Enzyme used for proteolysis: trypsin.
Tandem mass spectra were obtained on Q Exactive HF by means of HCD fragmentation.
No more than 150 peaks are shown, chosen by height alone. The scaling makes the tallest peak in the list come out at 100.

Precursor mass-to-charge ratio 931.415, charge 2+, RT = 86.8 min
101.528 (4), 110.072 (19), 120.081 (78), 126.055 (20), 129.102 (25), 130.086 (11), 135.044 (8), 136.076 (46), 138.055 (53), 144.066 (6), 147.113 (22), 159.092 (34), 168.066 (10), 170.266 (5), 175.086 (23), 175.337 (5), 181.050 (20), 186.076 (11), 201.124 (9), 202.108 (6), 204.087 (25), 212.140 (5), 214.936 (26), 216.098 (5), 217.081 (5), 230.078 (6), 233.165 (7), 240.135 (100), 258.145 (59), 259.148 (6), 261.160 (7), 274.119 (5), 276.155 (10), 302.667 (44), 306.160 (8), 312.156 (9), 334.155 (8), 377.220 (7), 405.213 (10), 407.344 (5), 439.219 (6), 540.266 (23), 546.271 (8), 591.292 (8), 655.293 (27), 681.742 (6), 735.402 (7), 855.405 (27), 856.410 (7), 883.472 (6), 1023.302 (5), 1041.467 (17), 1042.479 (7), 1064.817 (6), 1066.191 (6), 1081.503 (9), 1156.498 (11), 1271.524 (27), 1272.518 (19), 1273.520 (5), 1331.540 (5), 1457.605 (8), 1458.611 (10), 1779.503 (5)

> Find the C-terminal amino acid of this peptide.
K, lysine.

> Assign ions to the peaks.
120.08 immonium F, 129.10 y1-H2O, 130.09 y1-NH3, 136.08 immonium Y, 147.11 y1, 159.09 immonium W, 201.12 internal-SL, 217.08 internal-ES, 233.17 internal-LF-CO, 240.14 b3-H2O, 258.15 b3, 259.15 b3+i, 261.16 internal-LF, 276.16 y2, 306.16 internal-FW-CO, 334.16 internal-FW, 377.22 a4, 405.21 b4, 439.22 y3, 540.27 y4, 591.29 b5, 655.29 y5, 855.41 y7, 856.41 y7+i, 1041.47 y9, 1042.48 y9+i, 1156.50 y10, 1271.52 y11, 1272.52 y11+i, 1273.52 y11+2i, 1457.61 y12, 1458.61 y12+i

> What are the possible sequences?
1. GSLFWDDGESIDTYEK	99%

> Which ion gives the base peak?
Assignment for m/z 240.135: b3-H2O, i.e. the first 3 residues (GSL), charge 1+ after loss of water.

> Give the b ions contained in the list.
b3, b4 and b5.

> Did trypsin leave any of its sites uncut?
None.